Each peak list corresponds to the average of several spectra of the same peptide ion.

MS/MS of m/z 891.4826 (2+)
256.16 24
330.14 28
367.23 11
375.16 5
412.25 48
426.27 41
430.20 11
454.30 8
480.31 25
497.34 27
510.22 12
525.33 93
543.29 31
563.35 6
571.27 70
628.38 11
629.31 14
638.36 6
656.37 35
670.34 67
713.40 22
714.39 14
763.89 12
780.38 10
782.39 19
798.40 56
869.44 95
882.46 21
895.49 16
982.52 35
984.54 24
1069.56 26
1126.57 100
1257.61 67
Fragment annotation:
330.14,y3+
571.27,y6+
670.34,y7+
798.40,y8+
869.44,y9+
982.52,y10+
1069.56,y11+
1126.57,y12+
1257.61,y13+
629.31,y13++
763.89,y16++
256.16,b3+
426.27,b5+
525.33,b6+
656.37,b7+
713.40,b8+
984.54,b11+
780.38,y8-H2O+
638.36,b7-H2O+
895.49,b10-H2O+
497.34,a6+
628.38,a7+
882.46,parent-H2O++
375.16,internal VMGS
412.25,internal LAQV
714.39,b8+ M+1
Best match: AALLGVMGSLAQVGAISSH
Estimated confidence: very high
Mods: none | Bond coverage: 11 of 18

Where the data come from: Origin (species): Zea mays. MS/MS fragmentation: CID.